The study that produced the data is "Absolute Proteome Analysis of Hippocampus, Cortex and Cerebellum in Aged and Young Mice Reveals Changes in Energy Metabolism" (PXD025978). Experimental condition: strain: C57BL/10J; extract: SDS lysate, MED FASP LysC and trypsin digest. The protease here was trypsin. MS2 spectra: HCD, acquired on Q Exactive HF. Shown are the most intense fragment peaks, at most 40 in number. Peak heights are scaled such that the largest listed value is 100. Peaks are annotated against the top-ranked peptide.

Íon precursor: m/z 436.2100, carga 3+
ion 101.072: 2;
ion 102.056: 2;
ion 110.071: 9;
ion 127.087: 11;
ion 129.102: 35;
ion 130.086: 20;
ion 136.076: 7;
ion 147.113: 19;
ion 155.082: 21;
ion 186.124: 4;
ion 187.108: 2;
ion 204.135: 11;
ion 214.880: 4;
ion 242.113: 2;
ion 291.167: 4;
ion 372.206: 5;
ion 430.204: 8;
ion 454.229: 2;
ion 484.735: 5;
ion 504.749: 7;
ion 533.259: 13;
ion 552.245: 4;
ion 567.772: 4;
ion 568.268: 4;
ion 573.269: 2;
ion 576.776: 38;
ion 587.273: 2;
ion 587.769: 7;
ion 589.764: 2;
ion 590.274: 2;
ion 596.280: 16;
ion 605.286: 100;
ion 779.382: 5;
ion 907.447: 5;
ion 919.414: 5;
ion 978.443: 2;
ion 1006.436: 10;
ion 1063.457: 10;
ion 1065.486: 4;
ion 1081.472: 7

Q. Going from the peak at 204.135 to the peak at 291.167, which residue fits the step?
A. Measured gap 87.032 versus residue mass 87.032: a match to serine (S).

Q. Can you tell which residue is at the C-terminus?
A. It is lysine (K).

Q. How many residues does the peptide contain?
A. 14 residues in total.

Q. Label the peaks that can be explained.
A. 147.113 [y1] | 204.135 [y2] | 291.167 [y3] | 552.245 [y6] | 779.382 [y8] | 907.447 [y9] | 454.229 [y9++] | 504.749 [y10++] | 533.259 [y11++] | 576.776 [y12++] | 605.286 [y13++] | 155.082 [b2] | 242.113 [b3] | 129.102 [y1-H2O] | 130.086 [y1-NH3] | 186.124 [y2-H2O] | 187.108 [y2-NH3] | 567.772 [y12-H2O++] | 568.268 [y12-NH3++] | 596.280 [y13-H2O++] | 127.087 [a2] | 430.204 [precursor-H2O+++] | 101.072 [imm. Q]

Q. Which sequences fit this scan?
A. PGSGTQARASCSGK, near certain

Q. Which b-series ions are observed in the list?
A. b2 and b3.

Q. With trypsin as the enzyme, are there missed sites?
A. 1 left uncut: after R8.

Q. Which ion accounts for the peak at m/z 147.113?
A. The peak at m/z 147.113 is y1: the last residue (K), charge 1+.

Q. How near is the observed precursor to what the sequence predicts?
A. Calculation gives m/z 436.2105, hence an error of -1.1 ppm.